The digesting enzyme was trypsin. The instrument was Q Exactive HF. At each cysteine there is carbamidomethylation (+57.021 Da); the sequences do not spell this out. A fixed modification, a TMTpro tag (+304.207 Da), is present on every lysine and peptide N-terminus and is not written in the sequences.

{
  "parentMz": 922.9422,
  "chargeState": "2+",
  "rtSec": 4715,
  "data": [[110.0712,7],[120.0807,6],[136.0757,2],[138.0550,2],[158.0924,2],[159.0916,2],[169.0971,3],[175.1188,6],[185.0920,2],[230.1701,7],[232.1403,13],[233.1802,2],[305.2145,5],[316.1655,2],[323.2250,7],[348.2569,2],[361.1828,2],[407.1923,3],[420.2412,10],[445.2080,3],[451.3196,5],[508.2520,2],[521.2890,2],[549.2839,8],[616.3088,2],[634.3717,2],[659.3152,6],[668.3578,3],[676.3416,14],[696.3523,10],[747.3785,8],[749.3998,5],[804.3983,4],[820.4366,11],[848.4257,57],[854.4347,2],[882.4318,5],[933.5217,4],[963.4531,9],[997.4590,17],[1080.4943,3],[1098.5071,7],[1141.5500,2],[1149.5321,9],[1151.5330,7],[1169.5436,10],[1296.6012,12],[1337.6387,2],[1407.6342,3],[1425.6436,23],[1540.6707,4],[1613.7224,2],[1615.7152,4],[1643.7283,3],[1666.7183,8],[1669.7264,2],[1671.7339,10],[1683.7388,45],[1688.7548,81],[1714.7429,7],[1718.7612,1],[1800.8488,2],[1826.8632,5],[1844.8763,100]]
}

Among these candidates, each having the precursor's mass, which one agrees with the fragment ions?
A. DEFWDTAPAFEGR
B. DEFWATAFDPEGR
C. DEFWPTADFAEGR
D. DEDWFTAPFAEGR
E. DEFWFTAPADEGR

Option A.

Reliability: very strong
Assignments: F immonium = 120.0807 | y1-NH3 = 158.0924 | W immonium = 159.0916 | int(AP) = 169.0971 | y1 = 175.1188 | y2 = 232.1403 | cleaved tag = 305.2145 | int(PAF) = 316.1655 | y3 = 361.1828 | b1 = 420.2412 | int(PAFE) = 445.2080 | y4 = 508.2520 | a2 = 521.2890 | b2 = 549.2839 | y6-NH3 = 659.3152 | a3 = 668.3578 | y6 = 676.3416 | b3 = 696.3523 | y7 = 747.3785 | y8 = 848.4257 | a4 = 854.4347 | b4 = 882.4318 | y9 = 963.4531 | b5 = 997.4590 | b6-H2O = 1080.4943 | b6 = 1098.5071 | a7 = 1141.5500 | y10 = 1149.5321 | b7-H2O = 1151.5330 | b7 = 1169.5436 | y11 = 1296.6012 | b9 = 1337.6387 | y12-H2O = 1407.6342 | y12 = 1425.6436 | prec = 1844.8763